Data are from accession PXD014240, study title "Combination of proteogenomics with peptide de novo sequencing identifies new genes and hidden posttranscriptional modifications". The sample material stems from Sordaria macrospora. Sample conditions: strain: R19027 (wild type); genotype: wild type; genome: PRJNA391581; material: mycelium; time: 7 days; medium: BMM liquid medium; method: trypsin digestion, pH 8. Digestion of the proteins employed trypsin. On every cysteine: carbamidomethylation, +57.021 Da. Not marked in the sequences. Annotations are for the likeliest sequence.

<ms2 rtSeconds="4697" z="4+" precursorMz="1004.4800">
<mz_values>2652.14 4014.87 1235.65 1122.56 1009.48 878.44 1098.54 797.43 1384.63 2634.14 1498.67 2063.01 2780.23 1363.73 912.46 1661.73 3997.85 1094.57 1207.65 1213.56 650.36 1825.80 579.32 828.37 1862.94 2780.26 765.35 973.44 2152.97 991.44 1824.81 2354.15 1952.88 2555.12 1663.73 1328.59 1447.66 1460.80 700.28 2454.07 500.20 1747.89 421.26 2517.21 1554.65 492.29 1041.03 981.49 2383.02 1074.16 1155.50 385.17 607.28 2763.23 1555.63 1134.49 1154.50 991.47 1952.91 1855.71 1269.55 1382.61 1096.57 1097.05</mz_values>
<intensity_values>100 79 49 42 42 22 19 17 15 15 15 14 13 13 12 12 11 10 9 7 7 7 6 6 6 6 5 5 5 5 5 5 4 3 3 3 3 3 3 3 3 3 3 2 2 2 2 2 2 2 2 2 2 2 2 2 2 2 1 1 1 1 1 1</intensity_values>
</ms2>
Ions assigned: 385.17 internal PTAD | 421.26 y3 | 492.29 y4 | 500.20 internal PTADD | 579.32 y5 | 607.28 b5 | 650.36 y6 | 765.35 b7 | 797.43 y7 | 878.44 b8 | 912.46 y8 | 981.49 a9 | 991.47 b9-18 | 1009.48 b9 | 1094.57 a10 | 1098.54 y9 | 1122.56 b10 | 1134.49 y19^2 | 1207.65 a11 | 1213.56 y10 | 1235.65 b11 | 1269.55 y22-17^2 | 1363.73 b12 | 1384.63 y12 | 1460.80 b13 | 1498.67 y13 | 1661.73 y14 | 1747.89 b16 | 1824.81 y15 | 1862.94 b17 | 1952.88 y16 | 2063.01 b19 | 2152.97 y18 | 2354.15 b21 | 2383.02 y20 | 2454.07 y21 | 2517.21 b22 | 2555.12 y22 | 2634.14 y23-18 | 2652.14 y23 | 2763.23 y24-17 | 2780.26 y24
Matches:
- YRGTESALMIIKPTADDAEKYYNGNDWDFASAFVR (prob. 0.99)
Formula: C180H264N46O57S | Precursor mass error: +0.4 ppm | Explained intensity: 76% | Backbone bonds with an ion: 25 of 34 | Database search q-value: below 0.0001 | Source protein: 5-oxoprolinase (SMACR_03136, A0A8S8ZXX1) | Stretches of unproven order: Y1-E5, S6-A7, A18-E19, G24-N25, F33-R35